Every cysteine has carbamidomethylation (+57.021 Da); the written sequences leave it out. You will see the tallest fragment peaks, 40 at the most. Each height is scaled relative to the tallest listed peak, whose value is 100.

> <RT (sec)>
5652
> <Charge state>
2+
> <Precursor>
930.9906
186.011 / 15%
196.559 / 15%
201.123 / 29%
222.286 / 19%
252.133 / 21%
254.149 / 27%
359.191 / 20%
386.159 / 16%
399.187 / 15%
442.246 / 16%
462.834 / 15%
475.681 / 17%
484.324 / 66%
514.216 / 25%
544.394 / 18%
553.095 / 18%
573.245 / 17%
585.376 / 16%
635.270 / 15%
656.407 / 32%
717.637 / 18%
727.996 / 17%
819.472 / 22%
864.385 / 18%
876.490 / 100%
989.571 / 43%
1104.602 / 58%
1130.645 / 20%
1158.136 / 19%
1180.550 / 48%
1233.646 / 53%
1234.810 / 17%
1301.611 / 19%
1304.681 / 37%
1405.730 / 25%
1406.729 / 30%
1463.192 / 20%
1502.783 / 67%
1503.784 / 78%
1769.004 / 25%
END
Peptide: LSASPTAEDLGYATPIVR (secure)
PTMs: none | Monoisotopic mass: 1859.9629 Da | Precursor error: +2.0 ppm | Share of listed intensity explained: 64% | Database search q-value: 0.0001
Assignments: y4 484.324, y5 585.376, y6 656.407, y7 819.472, y8 876.490, y9 989.571, y10 1104.602, y11 1233.646, y12 1304.681, y13 1405.730, y14 1502.783, b2 201.123, b4 359.191, b3-H2O 254.149, int PTAE 399.187, int PTAED 514.216, y13 13C 1406.729, y14 13C 1503.784

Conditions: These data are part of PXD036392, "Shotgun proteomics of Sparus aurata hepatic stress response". Origin (species): Sparus aurata. Proteolytic enzyme: trypsin. Instrument: Q Exactive.